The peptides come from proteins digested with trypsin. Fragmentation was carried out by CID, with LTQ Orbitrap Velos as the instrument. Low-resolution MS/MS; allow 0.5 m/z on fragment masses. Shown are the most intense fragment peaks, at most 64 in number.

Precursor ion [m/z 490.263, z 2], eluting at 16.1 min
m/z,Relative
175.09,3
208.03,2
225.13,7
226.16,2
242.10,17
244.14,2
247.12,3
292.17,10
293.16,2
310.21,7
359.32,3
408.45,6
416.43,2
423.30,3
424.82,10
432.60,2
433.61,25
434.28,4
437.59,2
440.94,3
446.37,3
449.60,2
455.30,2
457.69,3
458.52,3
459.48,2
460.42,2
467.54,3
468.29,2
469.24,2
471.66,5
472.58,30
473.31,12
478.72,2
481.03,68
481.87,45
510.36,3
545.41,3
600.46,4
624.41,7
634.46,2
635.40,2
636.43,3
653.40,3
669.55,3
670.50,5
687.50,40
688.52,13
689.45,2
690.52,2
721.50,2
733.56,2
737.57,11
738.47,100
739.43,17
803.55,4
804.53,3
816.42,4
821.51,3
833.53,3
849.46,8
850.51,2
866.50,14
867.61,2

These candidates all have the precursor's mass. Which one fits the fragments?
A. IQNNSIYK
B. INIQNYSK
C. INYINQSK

A fits best. Count the b and y ions that match: 10 for A, 4 for B and 3 for C.

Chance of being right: 99%
Explained peaks:
- y2, 310.21
- y3, 423.30
- y4, 510.36
- y5, 624.41
- y6, 738.47
- y7, 866.50
- y7++, 433.61
- b2, 242.10
- b6, 670.50
- b7, 833.53
- y2-H2O, 292.17
- y6-NH3, 721.50
- y7-NH3, 849.46
- y7-H2O++, 424.82
- b2-NH3, 225.13
- b6-NH3, 653.40
- b7-NH3, 816.42
- precursor-H2O++, 481.03
- y6 iso1, 739.43
- y7-NH3 iso1, 850.51
- y7 iso1, 867.61